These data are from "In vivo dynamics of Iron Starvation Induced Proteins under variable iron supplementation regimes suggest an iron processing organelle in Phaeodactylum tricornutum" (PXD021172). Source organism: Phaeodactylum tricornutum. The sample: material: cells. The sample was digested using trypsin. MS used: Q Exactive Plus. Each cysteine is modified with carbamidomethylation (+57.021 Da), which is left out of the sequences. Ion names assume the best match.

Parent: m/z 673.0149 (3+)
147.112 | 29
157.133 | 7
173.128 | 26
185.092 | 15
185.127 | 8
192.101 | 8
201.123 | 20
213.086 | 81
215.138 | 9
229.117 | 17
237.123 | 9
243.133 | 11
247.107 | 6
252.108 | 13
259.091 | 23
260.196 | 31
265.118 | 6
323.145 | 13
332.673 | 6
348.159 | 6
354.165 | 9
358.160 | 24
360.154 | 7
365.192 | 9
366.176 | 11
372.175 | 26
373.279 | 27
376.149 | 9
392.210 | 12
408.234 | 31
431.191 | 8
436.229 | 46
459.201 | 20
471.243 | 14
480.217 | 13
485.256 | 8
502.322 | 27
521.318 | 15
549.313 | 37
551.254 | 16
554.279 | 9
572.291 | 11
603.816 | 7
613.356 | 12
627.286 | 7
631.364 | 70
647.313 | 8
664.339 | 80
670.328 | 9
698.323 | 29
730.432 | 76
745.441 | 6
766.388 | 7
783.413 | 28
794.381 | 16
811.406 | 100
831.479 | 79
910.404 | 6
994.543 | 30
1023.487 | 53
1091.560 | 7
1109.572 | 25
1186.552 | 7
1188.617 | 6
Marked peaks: 147.112 is y(1) +K | 260.196 is y(2) +L | 373.279 is y(3) +L | 502.322 is y(4) +E | 631.364 is y(5) +E | 730.432 is y(6) +V | 831.479 is y(7) +T | 994.543 is y(8) +Y | 1109.572 is y(9) +D | 603.816 is y(10)(2+) +P | 185.127 is b(2) +IA | 436.229 is b(4) +NH | 549.313 is b(5) +I | 664.339 is b(6) +D | 332.673 is b(6)(2+) | 811.406 is b(7) +F | 1023.487 is b(9) +PD | 1186.552 is b(10) +Y | 613.356 is y(5)-18 | 1091.560 is y(9)-18 | 1188.617 is y(10)-18 | 647.313 is b(6)-17 | 794.381 is b(7)-17 | 157.133 is a(2) | 408.234 is a(4) | 521.318 is a(5) | 783.413 is a(7) | 173.128 is internal-TV-28 | 185.092 is internal-PD-28 | 201.123 is internal-TV | 213.086 is internal-PD | 215.138 is internal-EL-28 | 229.117 is internal-ID | 237.123 is internal-YT-28 | 243.133 is internal-EL | 247.107 is internal-YT-18 | 252.108 is internal-NH | 259.091 is internal-EE | 265.118 is internal-YT | 323.145 is internal-ANH | 354.165 is internal-EEL-18 | 358.160 is internal-VEE | 360.154 is internal-DFP | 365.192 is internal-NHI | 366.176 is internal-HID | 372.175 is internal-EEL | 376.149 is internal-PDY | 471.243 is internal-VEEL | 480.217 is internal-NHID | 485.256 is internal-EELL
Candidate sequences:
1. IANHIDFPDYTVEELLK (99%)
Modifications: none
Chemical formula: C93H141N21O29
Protein: Rubisco expression protein (cbbX, A0A6B9XT36)
Order taken from the database: I1-A2, N3-H4